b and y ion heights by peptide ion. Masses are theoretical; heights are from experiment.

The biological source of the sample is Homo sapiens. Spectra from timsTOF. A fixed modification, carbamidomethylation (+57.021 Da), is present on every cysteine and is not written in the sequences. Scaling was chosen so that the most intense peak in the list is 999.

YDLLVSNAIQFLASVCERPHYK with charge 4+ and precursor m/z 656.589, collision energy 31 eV
279.098 / 325 <b2>
310.176 / 373 <y2>
392.182 / 400 <b3>
415.219 / 277 <y6 2+>
495.235 / 385 <y7 2+>
505.266 / 576 <b4>
544.288 / 313 <y4>
544.769 / 501 <y8 2+>
588.285 / 411 <y9 2+>
604.334 / 257 <b5>
623.803 / 334 <y10 2+>
680.346 / 92 <y11 2+>
691.366 / 325 <b6>
700.389 / 230 <y5>
753.880 / 292 <y12 2+>
805.409 / 131 <b7>
817.909 / 903 <y13 2+>
829.432 / 242 <y6>
874.451 / 340 <y14 2+>
876.446 / 999 <b8>
909.970 / 453 <y15 2+>
989.462 / 376 <y7>
989.530 / 167 <b9>
1010.507 / 286 <y17 2+>
1060.041 / 161 <y18 2+>
1088.531 / 236 <y8>
1116.583 / 265 <y19 2+>
1117.589 / 253 <b10>
1175.563 / 519 <y9>
1246.600 / 92 <y10>
1264.657 / 137 <b11>
1506.752 / 146 <y12>

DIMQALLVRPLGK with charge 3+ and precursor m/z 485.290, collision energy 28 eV
317.218 / 663 <y3>
360.159 / 478 <b3>
414.271 / 464 <y4>
448.308 / 464 <y8 2+>
483.827 / 678 <y9 2+>
488.217 / 428 <b4>
547.856 / 985 <y10 2+>
570.372 / 956 <y5>
613.376 / 999 <y11 2+>
669.441 / 635 <y6>
782.525 / 414 <y7>
895.609 / 507 <y8>
966.646 / 492 <y9>
1094.704 / 507 <y10>

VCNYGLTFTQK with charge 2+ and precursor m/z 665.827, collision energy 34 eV
260.106 / 999 <b2>
275.171 / 396 <y2>
374.149 / 276 <b3>
376.219 / 456 <y3>
523.287 / 571 <y4>
537.213 / 293 <b4>
594.234 / 192 <b5>
624.335 / 511 <y5>
737.419 / 187 <y6>
794.441 / 933 <y7>
808.366 / 132 <b7>
955.434 / 233 <b8>
957.504 / 368 <y8>
1071.547 / 781 <y9>
1231.578 / 172 <y10>

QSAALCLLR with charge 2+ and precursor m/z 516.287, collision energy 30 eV
287.135 / 185 <b3>
288.203 / 256 <y2>
358.172 / 94 <b4>
401.287 / 197 <y3>
471.256 / 124 <b5>
561.318 / 999 <y4>
631.287 / 174 <b6>
674.402 / 956 <y5>
745.439 / 468 <y6>
816.476 / 305 <y7>
857.455 / 88 <b8>
903.508 / 419 <y8>

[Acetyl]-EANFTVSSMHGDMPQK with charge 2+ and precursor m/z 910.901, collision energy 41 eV
357.140 / 295 <b3>
372.224 / 543 <y3>
503.265 / 606 <y4>
504.209 / 999 <b4>
618.292 / 559 <y5>
675.313 / 502 <y6>
812.372 / 662 <y7>
943.412 / 176 <y8>
1030.444 / 290 <y9>
1117.476 / 166 <y10>
1146.488 / 259 <b10>
1203.510 / 197 <b11>
1216.545 / 269 <y11>
1318.537 / 466 <b12>
1449.577 / 228 <b13>

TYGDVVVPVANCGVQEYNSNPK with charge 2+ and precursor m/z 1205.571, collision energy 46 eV
536.235 / 999 <b5>
559.283 / 393 <y5>
635.304 / 415 <b6>
722.347 / 595 <y6>
734.372 / 606 <b7>
851.389 / 573 <y7>
1001.530 / 629 <b10>
1275.604 / 965 <b12>

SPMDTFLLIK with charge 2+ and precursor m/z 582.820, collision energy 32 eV
260.197 / 212 <y2>
316.133 / 430 <b3>
373.281 / 318 <y3>
431.159 / 483 <b4>
486.365 / 999 <y4>
532.207 / 245 <b5>
633.433 / 225 <y5>
679.276 / 324 <b6>
734.481 / 609 <y6>
792.360 / 483 <b7>
849.508 / 417 <y7>
905.444 / 410 <b8>
980.549 / 734 <y8>
1018.528 / 245 <b9>
1077.601 / 238 <y9>

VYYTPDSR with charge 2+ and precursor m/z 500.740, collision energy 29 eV
262.151 / 142 <y2>
263.139 / 148 <b2>
377.178 / 267 <y3>
426.202 / 136 <b3>
474.231 / 440 <y4>
527.250 / 199 <b4>
575.278 / 999 <y5>
738.342 / 304 <y6>
739.330 / 284 <b6>
901.405 / 253 <y7>

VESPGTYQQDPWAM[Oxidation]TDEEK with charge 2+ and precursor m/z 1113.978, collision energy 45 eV
405.198 / 919 <y3>
520.225 / 829 <y4>
571.272 / 999 <b6>
621.273 / 709 <y5>
734.336 / 729 <b7>
768.308 / 310 <y6>
839.345 / 599 <y7>
862.394 / 390 <b8>
990.453 / 400 <b9>
1025.424 / 839 <y8>
1105.480 / 599 <b10>
1122.477 / 350 <y9>
1237.504 / 390 <y10>
1365.563 / 460 <y11>
1388.612 / 819 <b12>
1606.684 / 410 <b14>
1656.685 / 859 <y13>

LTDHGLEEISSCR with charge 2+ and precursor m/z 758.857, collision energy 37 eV
330.166 / 442 <b3>
467.225 / 309 <b4>
509.214 / 181 <y4>
524.246 / 999 <b5>
622.298 / 375 <y5>
637.330 / 852 <b6>
751.340 / 275 <y6>
766.373 / 677 <b7>
880.383 / 389 <y7>
993.467 / 349 <y8>
1008.500 / 322 <b9>
1050.488 / 436 <y9>
1182.564 / 637 <b11>
1302.574 / 456 <y11>